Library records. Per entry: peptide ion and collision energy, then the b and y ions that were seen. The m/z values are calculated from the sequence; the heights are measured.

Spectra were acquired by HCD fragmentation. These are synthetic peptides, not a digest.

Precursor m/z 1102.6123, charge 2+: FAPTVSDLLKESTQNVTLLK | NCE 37
147.113 | 63 <y1>
219.113 | 32 <b2>
260.197 | 90 <y2>
373.281 | 50 <y3>
474.329 | 100 <y4>
815.499 | 27 <y7>
831.425 | 25 <b8>
993.560 | 56 <y18++>
1003.578 | 52 <y9>
1132.621 | 57 <y10>
1260.716 | 80 <y11>
1373.800 | 38 <y12>
1486.884 | 26 <y13>
1688.943 | 31 <y15>

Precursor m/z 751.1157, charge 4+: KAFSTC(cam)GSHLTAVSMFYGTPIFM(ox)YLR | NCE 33
175.119 | 16 <y1>
200.139 | 5 <b2>
288.203 | 6 <y2>
434.240 | 3 <b4>
451.266 | 11 <y3>
478.257 | 82 <y7++>
488.719 | 14 <b9++>
528.781 | 6 <y8++>
535.287 | 3 <b5>
545.261 | 6 <b10++>
595.785 | 26 <b11++>
598.302 | 12 <y4>
631.303 | 34 <b12++>
680.838 | 46 <b13++>
695.318 | 2 <b6>
715.336 | 100 <b20+++>
724.354 | 72 <b14++>
745.370 | 47 <y5>
789.874 | 32 <b15++>
839.372 | 4 <b8>
858.454 | 18 <y6>
863.408 | 44 <b16++>
944.940 | 4 <b17++>
955.507 | 88 <y7>
973.450 | 5 <b18++>
976.431 | 5 <b9>
1056.555 | 5 <y8>
1089.515 | 6 <b10>
1113.576 | 17 <y9>
1276.639 | 6 <y10>
1360.668 | 3 <b13>

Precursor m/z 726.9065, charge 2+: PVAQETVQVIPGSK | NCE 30
147.113 | 9 <y1>
197.128 | 26 <b2>
234.145 | 7 <y2>
268.166 | 17 <b3>
291.166 | 5 <y3>
388.219 | 100 <y4>
396.224 | 8 <b4>
501.303 | 13 <y5>
525.267 | 11 <b5>
593.327 | 2 <y11++>
600.372 | 4 <y6>
626.314 | 6 <b6>
678.380 | 1 <y13++>
725.383 | 5 <b7>
728.430 | 8 <y7>
827.499 | 7 <y8>
853.441 | 9 <b8>
928.546 | 11 <y9>
952.510 | 12 <b9>
1057.589 | 8 <y10>
1065.594 | 6 <b10>
1185.647 | 6 <y11>
1256.684 | 17 <y12>

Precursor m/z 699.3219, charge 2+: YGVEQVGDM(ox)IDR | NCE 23
175.119 | 9 <y1>
221.092 | 14 <b2>
290.146 | 8 <y2>
320.160 | 17 <b3>
403.230 | 3 <y3>
411.195 | 1 <y7++>
449.203 | 21 <b4>
475.224 | 4 <y8++>
539.745 | 9 <y9++>
550.265 | 8 <y4>
577.262 | 19 <b5>
589.280 | 13 <y10++>
617.790 | 6 <y11++>
665.292 | 9 <y5>
676.330 | 33 <b6>
722.314 | 100 <y6>
733.352 | 4 <b7>
821.382 | 40 <y7>
848.378 | 4 <b8>
949.441 | 30 <y8>
995.414 | 2 <b9>
1078.483 | 27 <y9>
1108.498 | 3 <b10>
1177.552 | 2 <y10>
1223.525 | 4 <b11>
1234.573 | 3 <y11>

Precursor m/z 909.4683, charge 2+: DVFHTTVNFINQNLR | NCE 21
175.119 | 21 <y1>
499.230 | 53 <b4>
600.278 | 55 <b5>
644.347 | 45 <y5>
701.325 | 49 <b6>
728.886 | 100 <y12++>
800.394 | 40 <b7>
802.421 | 83 <y13++>
851.955 | 25 <y14++>
914.437 | 28 <b8>
1018.543 | 84 <y8>
1117.611 | 35 <y9>
1174.589 | 27 <b10>
1218.659 | 50 <y10>
1319.707 | 67 <y11>

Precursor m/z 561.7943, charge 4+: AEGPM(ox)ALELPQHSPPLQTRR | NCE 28
175.119 | 9 <y1>
201.087 | 36 <b2>
258.108 | 8 <b3>
364.540 | 6 <y9+++>
434.262 | 21 <y7++>
439.578 | 52 <y11+++>
477.272 | 48 <y12+++>
477.778 | 30 <y8++>
520.286 | 26 <y13+++>
546.307 | 38 <y9++>
557.981 | 39 <y14+++>
581.660 | 57 <y15+++>
610.336 | 14 <y10++>
630.672 | 25 <y16+++>
658.863 | 67 <y11++>
663.023 | 32 <y17+++>
682.030 | 100 <y18+++>
715.405 | 20 <y12++>
779.926 | 24 <y13++>
815.360 | 8 <b8>
871.987 | 18 <y15++>
945.504 | 5 <y16++>

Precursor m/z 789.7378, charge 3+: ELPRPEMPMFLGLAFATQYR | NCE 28
175.119 | 7 <y1>
243.134 | 3 <b2>
338.182 | 15 <y2>
393.201 | 1 <y6++>
427.215 | 1 <b7++>
466.241 | 11 <y3>
475.742 | 9 <b8++>
496.288 | 2 <b4>
541.262 | 8 <b9++>
567.289 | 38 <y4>
570.314 | 3 <y10++>
614.796 | 30 <b10++>
638.326 | 51 <y5>
671.338 | 17 <b11++>
699.849 | 59 <b12++>
722.383 | 4 <b6>
756.391 | 17 <b13++>
757.895 | 3 <y13++>
785.394 | 100 <y6>
791.910 | 16 <b14++>
853.424 | 19 <b7>
856.431 | 73 <y7>
865.444 | 4 <b15++>
900.962 | 2 <b16++>
969.515 | 17 <y8>
1026.537 | 59 <y9>
1063.040 | 4 <y18++>
1081.517 | 29 <b9>
1139.621 | 10 <y10>
1228.585 | 23 <b10>
1286.689 | 3 <y11>
1341.669 | 8 <b11>
1398.691 | 15 <b12>
1511.775 | 1 <b13>
1582.812 | 1 <b14>

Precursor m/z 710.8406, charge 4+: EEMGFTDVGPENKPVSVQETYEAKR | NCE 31
175.119 | 19 <y1>
259.092 | 90 <b2>
303.214 | 6 <y2>
333.682 | 5 <y5++>
374.251 | 18 <y3>
384.206 | 18 <y6++>
390.133 | 4 <b3>
448.727 | 8 <y7++>
469.581 | 3 <y12+++>
503.294 | 24 <y4>
512.757 | 17 <y8++>
550.293 | 5 <y14+++>
562.291 | 12 <y9++>
594.223 | 4 <b5>
605.807 | 14 <y10++>
625.658 | 32 <y16+++>
644.666 | 50 <y17+++>
655.341 | 3 <y11++>
666.357 | 34 <y5>
677.688 | 33 <y18+++>
703.867 | 36 <y12++>
716.031 | 22 <y19+++>
749.713 | 40 <y20+++>
767.405 | 44 <y6>
767.915 | 10 <y13++>
798.736 | 7 <y21+++>
817.743 | 16 <y22+++>
824.936 | 12 <y14++>
861.423 | 10 <y23+++>
889.458 | 5 <y15++>
896.447 | 43 <y7>
937.984 | 43 <y16++>
966.495 | 100 <y17++>
1016.029 | 15 <y18++>
1024.506 | 35 <y8>
1073.542 | 16 <y19++>
1123.574 | 7 <y9>
1124.066 | 9 <y20++>
1210.606 | 13 <y10>
1406.727 | 29 <y12>

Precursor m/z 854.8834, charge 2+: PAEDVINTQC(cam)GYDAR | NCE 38
169.097 | 49 <b2>
175.119 | 23 <y1>
246.156 | 100 <y2>
298.140 | 36 <b3>
361.183 | 6 <y3>
413.167 | 95 <b4>
512.235 | 20 <b5>
524.246 | 2 <y4>
581.268 | 10 <y5>
741.298 | 11 <y6>
869.357 | 9 <y7>
970.405 | 18 <y8>
1084.448 | 39 <y9>
1197.532 | 35 <y10>
1296.600 | 13 <y11>
1411.627 | 6 <y12>
1540.670 | 7 <y13>
1611.707 | 5 <y14>

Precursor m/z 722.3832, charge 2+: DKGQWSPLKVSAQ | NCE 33
147.076 | 100 <y1>
218.114 | 32 <y2>
244.129 | 31 <b2>
301.151 | 13 <b3>
305.146 | 13 <y3>
371.727 | 2 <y7++>
400.190 | 1 <b7++>
404.214 | 8 <y4>
429.209 | 23 <b4>
532.309 | 28 <y5>
570.314 | 9 <b10++>
572.311 | 1 <y10++>
613.830 | 8 <b11++>
615.289 | 21 <b5>
645.393 | 3 <y6>
649.349 | 12 <b12++>
664.870 | 8 <y12++>
702.321 | 25 <b6>
742.446 | 43 <y7>
799.373 | 1 <b7>
829.478 | 24 <y8>
912.457 | 20 <b8>
1015.557 | 12 <y9>
1040.552 | 9 <b9>
1139.621 | 9 <b10>
1143.616 | 2 <y10>
1200.637 | 11 <y11>
1226.653 | 3 <b11>
1297.690 | 5 <b12>

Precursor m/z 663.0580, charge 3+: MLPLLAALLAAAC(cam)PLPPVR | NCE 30
175.119 | 8 <y1>
234.650 | 13 <y4++>
245.132 | 17 <b2>
339.719 | 11 <y6++>
371.240 | 3 <y3>
419.734 | 9 <y7++>
468.293 | 49 <y4>
581.377 | 3 <y5>
678.430 | 100 <y6>
710.411 | 10 <y14++>
710.427 | 10 <b7>
823.511 | 12 <b8>
838.460 | 28 <y7>
909.497 | 16 <y8>
936.595 | 3 <b9>
980.535 | 13 <y9>
1051.572 | 9 <y10>

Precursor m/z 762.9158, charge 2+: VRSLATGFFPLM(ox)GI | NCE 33
132.102 | 2 <y1>
189.123 | 4 <y2>
256.177 | 2 <b2>
336.159 | 44 <y3>
343.203 | 2 <b7++>
343.209 | 2 <b3>
416.737 | 4 <b8++>
449.243 | 5 <y4>
456.293 | 3 <b4>
490.272 | 6 <b9++>
527.330 | 6 <b5>
538.798 | 13 <b10++>
546.296 | 57 <y5>
595.340 | 3 <b11++>
628.378 | 5 <b6>
668.858 | 1 <b12++>
685.399 | 6 <b7>
693.364 | 9 <y6>
697.368 | 1 <b13++>
832.468 | 34 <b8>
979.536 | 100 <b9>
1076.589 | 1 <b10>
1189.673 | 23 <b11>
1336.708 | 2 <b12>
1393.730 | 1 <b13>